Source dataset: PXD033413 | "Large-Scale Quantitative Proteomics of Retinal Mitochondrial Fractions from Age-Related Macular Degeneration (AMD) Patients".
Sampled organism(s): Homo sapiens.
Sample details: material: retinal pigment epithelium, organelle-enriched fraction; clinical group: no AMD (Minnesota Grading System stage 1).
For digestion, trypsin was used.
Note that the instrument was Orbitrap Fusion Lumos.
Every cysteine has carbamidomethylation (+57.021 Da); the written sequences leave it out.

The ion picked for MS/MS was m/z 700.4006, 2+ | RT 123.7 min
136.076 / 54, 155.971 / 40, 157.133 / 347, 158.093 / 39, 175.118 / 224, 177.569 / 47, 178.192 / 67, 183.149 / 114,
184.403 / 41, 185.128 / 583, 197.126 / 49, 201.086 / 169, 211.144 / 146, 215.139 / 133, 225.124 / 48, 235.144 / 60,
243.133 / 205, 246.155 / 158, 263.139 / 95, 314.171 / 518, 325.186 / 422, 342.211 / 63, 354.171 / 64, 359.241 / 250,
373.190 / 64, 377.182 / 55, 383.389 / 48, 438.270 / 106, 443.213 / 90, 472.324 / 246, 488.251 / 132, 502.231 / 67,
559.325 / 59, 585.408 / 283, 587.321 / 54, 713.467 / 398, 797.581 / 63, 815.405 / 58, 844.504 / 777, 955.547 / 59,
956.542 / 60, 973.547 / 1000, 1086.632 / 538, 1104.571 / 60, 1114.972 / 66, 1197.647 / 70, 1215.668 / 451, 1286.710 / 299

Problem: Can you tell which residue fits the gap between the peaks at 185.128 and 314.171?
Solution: gap=129.043; residue=glutamate (E); residue mass=129.043

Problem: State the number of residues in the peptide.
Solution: Length: 12 residues.

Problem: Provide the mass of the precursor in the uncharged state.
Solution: 1398.787 Da [(m/z − 1.00728) × 2].

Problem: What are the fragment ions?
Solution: a2 (157.13), y1-17 (158.09), y1 (175.12), b2 (185.13), internal AE (201.09), internal EL-28 (215.14), internal EL-18 (225.12), internal EL (243.13), y2 (246.16), b3 (314.17), y3-17 (342.21), y3 (359.24), internal MQL (373.19), internal AELE (443.21), y4 (472.32), internal LEMQ (502.23), y5 (585.41), y6 (713.47), y7 (844.50), y8-18 (955.55), y8-18 iso1 (956.54), y8 (973.55), y9 (1086.63), y10 (1215.67), y11 (1286.71)

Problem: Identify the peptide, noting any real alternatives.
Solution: IAELEMQLLLAR (prob. 99%)

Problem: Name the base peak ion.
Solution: Ion: y8. m/z: 973.547. Corresponds to the last 8 residues (EMQLLLAR), charge 1+.

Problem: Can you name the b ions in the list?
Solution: b2 and b3.

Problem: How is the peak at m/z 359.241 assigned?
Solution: That peak, m/z 359.241, is y3: the last 3 residues (LAR), charge 1+.

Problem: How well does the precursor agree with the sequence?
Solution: A theoretical m/z of 700.4025 puts the error at -2.7 ppm.